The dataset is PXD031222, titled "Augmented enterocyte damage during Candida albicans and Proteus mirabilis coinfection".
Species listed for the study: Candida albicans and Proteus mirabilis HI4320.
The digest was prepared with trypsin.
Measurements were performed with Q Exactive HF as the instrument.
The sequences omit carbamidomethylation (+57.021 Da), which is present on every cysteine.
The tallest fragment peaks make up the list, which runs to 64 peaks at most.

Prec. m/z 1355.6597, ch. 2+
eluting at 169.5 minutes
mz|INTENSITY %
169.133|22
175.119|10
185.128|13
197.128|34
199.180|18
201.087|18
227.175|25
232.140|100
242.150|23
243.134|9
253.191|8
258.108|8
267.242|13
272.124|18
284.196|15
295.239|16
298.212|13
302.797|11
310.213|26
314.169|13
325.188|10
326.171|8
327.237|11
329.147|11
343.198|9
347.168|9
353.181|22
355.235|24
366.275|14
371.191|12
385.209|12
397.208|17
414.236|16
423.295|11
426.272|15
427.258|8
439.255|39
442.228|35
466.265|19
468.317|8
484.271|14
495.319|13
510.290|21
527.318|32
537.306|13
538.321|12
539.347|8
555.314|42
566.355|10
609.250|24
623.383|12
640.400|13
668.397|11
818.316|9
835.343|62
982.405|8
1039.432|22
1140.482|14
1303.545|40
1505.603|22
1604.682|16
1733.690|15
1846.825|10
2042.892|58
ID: LLAEAGLPVIEVSDYTGFPEMMDGR
Match confidence: secure, 98%
Theoretical neutral mass: 2709.3030 Da
Precursor mass error: +0.7 ppm
Backbone bonds with an ion: 16 of 24
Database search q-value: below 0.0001
From protein: Bifunctional purine biosynthesis protein PurH (purH, B4EYT2)
Location: 43-67
Protein's organism: Proteus mirabilis
Annotation: y(2) 232.140; y(7) 835.343; b(6) 555.314; y(11) 1303.545; int(PVIE) 439.255; int(PV) 197.128; a(6) 527.318; int(LPV) 310.213; b(2) 227.175; y(5) 609.250; int(AGL) 242.150; y(13) 1505.603; y(9) 1039.432; int(PV-CO) 169.133; a(2) 199.180; int(AE) 201.087; int(AEA) 272.124; y(14) 1604.682; y(10) 1140.482; int(LA) 185.128; b(3) 298.212; b(6)-H2O 537.306; a(7) 640.400; int(LAE) 314.169; int(EAGL) 371.191; int(PVIEV) 538.321; int(LAEA) 385.209; b(7) 668.397; int(AEAG) 329.147; int(LPVI) 423.295; y(1) 175.119; y(3) 347.168; y(7)-NH3 818.316; int(IE) 243.134; y(8) 982.405; int(EAG) 258.108; b(4) 427.258